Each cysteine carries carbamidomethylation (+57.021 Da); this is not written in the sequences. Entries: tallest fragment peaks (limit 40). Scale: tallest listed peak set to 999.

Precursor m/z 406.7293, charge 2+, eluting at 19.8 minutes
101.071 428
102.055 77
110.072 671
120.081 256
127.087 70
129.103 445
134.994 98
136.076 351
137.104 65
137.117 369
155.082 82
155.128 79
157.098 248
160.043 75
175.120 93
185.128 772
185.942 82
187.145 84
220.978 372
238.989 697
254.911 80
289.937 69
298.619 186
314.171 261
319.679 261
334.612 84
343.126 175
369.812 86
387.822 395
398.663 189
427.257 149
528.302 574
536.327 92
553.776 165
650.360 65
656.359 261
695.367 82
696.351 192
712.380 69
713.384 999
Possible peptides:
* VGQTIER[Label:13C(6)15N(4)] (0.99)
Formula: C27[13C]6H59N7[15N]4O12
Error: +1.6 ppm
Explained intensity: 48%
Cleavages seen: 6 of 6
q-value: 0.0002
Protein: Heterogeneous nuclear ribonucleoprotein M (HNRNPM, P52272)
Observed mass: 811.444 Da
Peak assignments: immonium Q 101.071 | immonium E 102.055 | a2 129.103 | b2 157.098 | y1 185.128 | y2 314.171 | y5-H2O++ 319.679 | y3 427.257 | y4 528.302 | y5 656.359 | y6-H2O 695.367 | y6-NH3 696.351 | y6 713.384

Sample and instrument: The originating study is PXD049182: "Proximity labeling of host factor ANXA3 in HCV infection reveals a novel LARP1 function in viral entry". Sample conditions: organism: Homo sapiens; hepatitis C virus; strain: Huh7.5; material: cell lysate streptavidin pull-down; extract: biotinylated proteins, streptavidin enrichment, in-gel trypsin digest. The proteins were cleaved with trypsin. MS/MS on Q Exactive, fragmentation by HCD.